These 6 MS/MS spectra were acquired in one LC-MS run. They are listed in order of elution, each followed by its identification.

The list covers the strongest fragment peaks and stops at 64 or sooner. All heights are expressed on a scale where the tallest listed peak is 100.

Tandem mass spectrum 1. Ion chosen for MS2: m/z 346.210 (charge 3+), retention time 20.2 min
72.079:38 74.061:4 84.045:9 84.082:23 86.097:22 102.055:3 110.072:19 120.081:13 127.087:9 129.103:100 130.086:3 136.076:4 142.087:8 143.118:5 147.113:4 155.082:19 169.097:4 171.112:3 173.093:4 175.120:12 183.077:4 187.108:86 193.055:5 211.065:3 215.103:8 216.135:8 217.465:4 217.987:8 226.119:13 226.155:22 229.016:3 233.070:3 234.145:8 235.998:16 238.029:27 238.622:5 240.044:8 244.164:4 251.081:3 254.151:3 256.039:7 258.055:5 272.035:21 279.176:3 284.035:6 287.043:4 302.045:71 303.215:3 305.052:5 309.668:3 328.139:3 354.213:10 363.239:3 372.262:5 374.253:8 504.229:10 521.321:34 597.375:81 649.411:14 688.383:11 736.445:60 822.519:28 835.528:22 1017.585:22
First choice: DVPKPQKPK - 99%
Calculated monoisotopic mass: 1035.6077 Da | Cleavages seen: 6 of 8
Ion assignments:
| m/z | ion |
|---|---|
| 72.08 | immonium V |
| 74.06 | y1 2+ |
| 84.05 | immonium Q-NH3 |
| 84.08 | immonium K-NH3 |
| 129.10 | y1-H2O |
| 130.09 | y1-NH3 |
| 147.11 | y1 |
| 187.11 | a2 |
| 215.10 | b2 |
| 226.16 | y2-H2O |
| 244.16 | y2 |
| 354.21 | int(KPQ) |
| 363.24 | y6 2+ |
| 372.26 | y3 |
| 597.38 | y5 |
| 822.52 | y7 |

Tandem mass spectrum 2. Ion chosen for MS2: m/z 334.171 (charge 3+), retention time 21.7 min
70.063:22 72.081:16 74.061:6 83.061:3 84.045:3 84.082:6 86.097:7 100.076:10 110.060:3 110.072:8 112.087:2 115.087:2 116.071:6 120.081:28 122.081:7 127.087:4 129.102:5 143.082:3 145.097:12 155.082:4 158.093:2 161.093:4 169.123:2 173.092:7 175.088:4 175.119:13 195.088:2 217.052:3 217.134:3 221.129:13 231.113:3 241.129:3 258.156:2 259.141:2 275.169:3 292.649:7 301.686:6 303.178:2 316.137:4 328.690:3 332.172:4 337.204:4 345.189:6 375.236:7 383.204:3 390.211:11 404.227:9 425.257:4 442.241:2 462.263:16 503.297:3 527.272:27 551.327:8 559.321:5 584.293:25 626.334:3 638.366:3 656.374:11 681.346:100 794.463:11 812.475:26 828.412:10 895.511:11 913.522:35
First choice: ATFPGHSQR - 99%
Calculated monoisotopic mass: 999.4886 Da | Cleavages seen: 7 of 8
Ion assignments:
| m/z | ion |
|---|---|
| 70.06 | immonium P |
| 74.06 | immonium T |
| 84.05 | immonium Q-NH3 |
| 110.07 | immonium H |
| 112.09 | immonium R-NH3 |
| 120.08 | immonium F |
| 145.10 | a2 |
| 155.08 | b2-H2O |
| 158.09 | y1-NH3 |
| 173.09 | b2 |
| 175.12 | y1 |
| 195.09 | int(GH) |
| 292.65 | y5 2+ |
| 303.18 | y2 |
| 332.17 | y6-H2O 2+ |
| 390.21 | y3 |
| 527.27 | y4 |
| 584.29 | y5 |
| 681.35 | y6 |
| 828.41 | y7 |
Further peaks fit a co-eluting peptide: STRPPSVTR [z=3] - b3 345.19, y3 375.24, b4 442.24, y5 559.32, y6 656.37, y7 812.48, y8 913.52

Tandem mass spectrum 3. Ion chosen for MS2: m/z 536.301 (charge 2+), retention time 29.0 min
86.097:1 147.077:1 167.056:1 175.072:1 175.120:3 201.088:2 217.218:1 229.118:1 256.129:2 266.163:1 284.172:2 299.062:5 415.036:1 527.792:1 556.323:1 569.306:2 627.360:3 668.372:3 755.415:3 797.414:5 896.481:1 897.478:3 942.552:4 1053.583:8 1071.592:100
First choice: EAVQALRER - 90%
Calculated monoisotopic mass: 1070.5833 Da | Cleavages seen: 3 of 8
Ion assignments:
| m/z | ion |
|---|---|
| 86.10 | immonium L/I |
| 175.12 | y1 |
| 201.09 | b2 |
| 527.79 | p-NH3 2+ |
| 556.32 | y4-NH3 |
| 627.36 | y5-NH3 |
| 755.42 | y6-NH3 |
| 897.48 | b8 |
| 942.55 | y8 |
| 1071.59 | p |
Further peaks fit a co-eluting peptide: SSVEVDAVHK [z=2] - b2 175.07, y2 284.17, y5 569.31, y6 668.37, y7 797.41, y8 896.48

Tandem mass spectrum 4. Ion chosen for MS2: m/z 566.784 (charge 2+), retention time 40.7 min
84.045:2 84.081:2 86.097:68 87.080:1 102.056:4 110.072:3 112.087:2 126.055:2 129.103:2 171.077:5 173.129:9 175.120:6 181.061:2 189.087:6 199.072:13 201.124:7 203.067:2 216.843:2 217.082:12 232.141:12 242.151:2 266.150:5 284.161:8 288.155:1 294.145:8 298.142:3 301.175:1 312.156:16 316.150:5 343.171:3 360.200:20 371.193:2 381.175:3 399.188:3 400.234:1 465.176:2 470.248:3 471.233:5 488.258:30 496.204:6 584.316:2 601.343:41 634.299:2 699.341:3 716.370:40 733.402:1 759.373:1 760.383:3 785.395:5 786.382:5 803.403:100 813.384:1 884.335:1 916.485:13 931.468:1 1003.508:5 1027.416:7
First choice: ESISDLQQGR - 99%
Calculated monoisotopic mass: 1131.5520 Da | Cleavages seen: 8 of 9
Ion assignments:
| m/z | ion |
|---|---|
| 84.05 | immonium E-H2O |
| 86.10 | immonium L/I |
| 102.06 | a1 |
| 112.09 | immonium R-NH3 |
| 173.13 | int(SI-CO) |
| 175.12 | y1 |
| 189.09 | a2 |
| 199.07 | b2-H2O |
| 201.12 | int(SI) |
| 203.07 | int(SD) |
| 217.08 | b2 |
| 232.14 | y2 |
| 242.15 | int(LQ) |
| 288.16 | int(SIS) |
| 298.14 | int(ISD-H2O) |
| 301.18 | y5 2+ |
| 312.16 | b3-H2O |
| 316.15 | int(ISD) |
| 343.17 | y3-NH3 |
| 360.20 | y3 |
| 399.19 | b4-H2O |
| 470.25 | y4-H2O |
| 471.23 | y4-NH3 |
| 488.26 | y4 |
| 584.32 | y5-NH3 |
| 601.34 | y5 |
| 699.34 | y6-NH3 |
| 716.37 | y6 |
| 785.40 | y7-H2O |
| 786.38 | y7-NH3 |
| 803.40 | y7 |
| 916.49 | y8 |

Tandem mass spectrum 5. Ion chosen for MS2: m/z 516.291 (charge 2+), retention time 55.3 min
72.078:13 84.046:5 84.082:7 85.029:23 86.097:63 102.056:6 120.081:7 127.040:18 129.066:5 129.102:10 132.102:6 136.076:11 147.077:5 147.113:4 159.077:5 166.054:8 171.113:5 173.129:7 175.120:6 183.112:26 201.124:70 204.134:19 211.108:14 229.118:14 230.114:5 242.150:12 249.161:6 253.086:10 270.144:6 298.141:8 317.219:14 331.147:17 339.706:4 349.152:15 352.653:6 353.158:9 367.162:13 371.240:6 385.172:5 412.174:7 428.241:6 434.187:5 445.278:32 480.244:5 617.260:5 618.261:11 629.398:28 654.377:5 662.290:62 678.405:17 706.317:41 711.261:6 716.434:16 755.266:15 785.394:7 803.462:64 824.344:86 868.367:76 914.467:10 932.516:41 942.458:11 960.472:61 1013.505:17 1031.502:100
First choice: EVSSLAGALGK - 99%
Calculated monoisotopic mass: 1030.5659 Da | Cleavages seen: 7 of 10
Ion assignments:
| m/z | ion |
|---|---|
| 84.05 | immonium E-H2O |
| 84.08 | immonium K-NH3 |
| 86.10 | immonium L/I |
| 102.06 | a1 |
| 129.10 | y1-H2O |
| 147.11 | y1 |
| 201.12 | a2 |
| 204.13 | y2 |
| 211.11 | b2-H2O |
| 229.12 | b2 |
| 242.15 | int(LAG) |
| 298.14 | b3-H2O |
| 317.22 | y3 |
| 385.17 | b4-H2O |
| 445.28 | y5 |
| 629.40 | y7 |
| 716.43 | y8 |
| 803.46 | y9 |

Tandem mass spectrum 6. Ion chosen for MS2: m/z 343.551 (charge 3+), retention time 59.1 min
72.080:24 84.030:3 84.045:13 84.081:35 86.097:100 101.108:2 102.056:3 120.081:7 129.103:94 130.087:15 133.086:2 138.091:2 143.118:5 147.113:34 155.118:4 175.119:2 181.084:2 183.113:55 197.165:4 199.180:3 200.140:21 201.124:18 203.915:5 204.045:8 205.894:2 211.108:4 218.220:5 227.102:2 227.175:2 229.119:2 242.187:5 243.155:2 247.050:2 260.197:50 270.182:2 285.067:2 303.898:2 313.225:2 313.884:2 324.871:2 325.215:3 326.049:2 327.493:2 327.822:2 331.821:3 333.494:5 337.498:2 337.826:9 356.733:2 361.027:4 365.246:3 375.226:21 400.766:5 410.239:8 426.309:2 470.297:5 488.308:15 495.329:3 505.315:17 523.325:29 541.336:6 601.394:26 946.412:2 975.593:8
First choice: EVAKLLDLK - 99%
Calculated monoisotopic mass: 1027.6277 Da | Cleavages seen: 7 of 8
Ion assignments:
| m/z | ion |
|---|---|
| 72.08 | immonium V |
| 84.05 | immonium E-H2O |
| 84.08 | immonium K-NH3 |
| 86.10 | immonium L/I |
| 101.11 | immonium K |
| 102.06 | a1 |
| 129.10 | y1-H2O |
| 130.09 | y1-NH3 |
| 147.11 | y1 |
| 199.18 | int(LL-CO) |
| 200.14 | int(AK) |
| 201.12 | a2 |
| 211.11 | b2-H2O |
| 227.18 | int(LL) |
| 229.12 | b2 |
| 242.19 | y2-H2O |
| 260.20 | y2 |
| 313.23 | int(AKL) |
| 356.73 | y6-NH3 2+ |
| 365.25 | y6 2+ |
| 375.23 | y3 |
| 400.77 | y7 2+ |
| 410.24 | b4-H2O |
| 426.31 | int(AKLL) |
| 470.30 | y4-H2O |
| 488.31 | y4 |
| 523.33 | b5-H2O |
| 541.34 | b5 |
| 601.39 | y5 |

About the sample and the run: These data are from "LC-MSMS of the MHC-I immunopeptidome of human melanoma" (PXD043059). The specimen is from Homo sapiens. Conditions of this sample: extract: MHC class I immunoprecipitated peptides. Protease treatment was omitted before the peptides were measured. MS instrument: orbitrap.